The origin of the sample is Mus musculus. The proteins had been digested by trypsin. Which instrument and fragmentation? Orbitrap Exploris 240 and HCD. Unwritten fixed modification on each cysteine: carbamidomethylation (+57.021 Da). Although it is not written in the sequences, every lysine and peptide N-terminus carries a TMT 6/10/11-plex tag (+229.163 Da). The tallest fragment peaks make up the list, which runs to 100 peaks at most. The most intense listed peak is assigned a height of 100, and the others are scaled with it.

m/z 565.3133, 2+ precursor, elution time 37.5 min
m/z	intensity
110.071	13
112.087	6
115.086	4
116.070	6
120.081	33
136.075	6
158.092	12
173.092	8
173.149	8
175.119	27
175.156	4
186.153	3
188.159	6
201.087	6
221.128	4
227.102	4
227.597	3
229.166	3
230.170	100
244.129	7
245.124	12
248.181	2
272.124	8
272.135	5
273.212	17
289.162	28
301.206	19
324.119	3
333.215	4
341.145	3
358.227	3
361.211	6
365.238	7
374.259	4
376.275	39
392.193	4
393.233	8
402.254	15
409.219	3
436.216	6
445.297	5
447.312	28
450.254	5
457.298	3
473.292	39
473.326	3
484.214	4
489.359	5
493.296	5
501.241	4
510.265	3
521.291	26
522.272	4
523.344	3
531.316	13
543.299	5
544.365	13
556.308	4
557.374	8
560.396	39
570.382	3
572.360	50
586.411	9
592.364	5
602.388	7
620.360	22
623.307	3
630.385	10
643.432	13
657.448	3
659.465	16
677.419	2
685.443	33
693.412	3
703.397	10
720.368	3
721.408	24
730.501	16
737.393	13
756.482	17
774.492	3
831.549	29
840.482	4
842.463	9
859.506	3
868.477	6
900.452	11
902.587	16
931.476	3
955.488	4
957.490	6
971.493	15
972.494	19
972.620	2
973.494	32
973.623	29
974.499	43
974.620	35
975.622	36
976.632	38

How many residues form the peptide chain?
The peptide is 8 residues long.

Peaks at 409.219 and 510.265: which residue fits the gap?
Gap 101.046: threonine (T), residue mass 101.048.

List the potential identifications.
YGAVTFSR - high

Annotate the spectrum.
175.119: y1 | 409.219: y3 | 510.265: y4 | 737.393: y7 | 393.233: b1 | 450.254: b2 | 521.291: b3 | 620.360: b4 | 721.408: b5 | 868.477: b6 | 158.092: y1-NH3 | 245.124: y2-NH3 | 392.193: y3-NH3 | 720.368: y7-NH3 | 703.397: b5-H2O | 365.238: a1 | 493.296: a3 | 592.364: a4 | 693.412: a5 | 840.482: a6 | 556.308: p-H2O 2+ | 112.087: immonium R-NH3 | 120.081: immonium F | 136.075: immonium Y | 230.170: cleaved tag

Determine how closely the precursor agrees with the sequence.
The error is -0.9 ppm relative to the theoretical m/z of 565.3138.

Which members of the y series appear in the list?
y1, y3, y4 and y7.

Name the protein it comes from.
Murinoglobulin-1 (Mug1, P28665), residues 1266 to 1273; it is shared, with other genes numbering 1.

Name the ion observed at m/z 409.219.
m/z 409.219 corresponds to y3, i.e. the last 3 residues (FSR), charge 1+.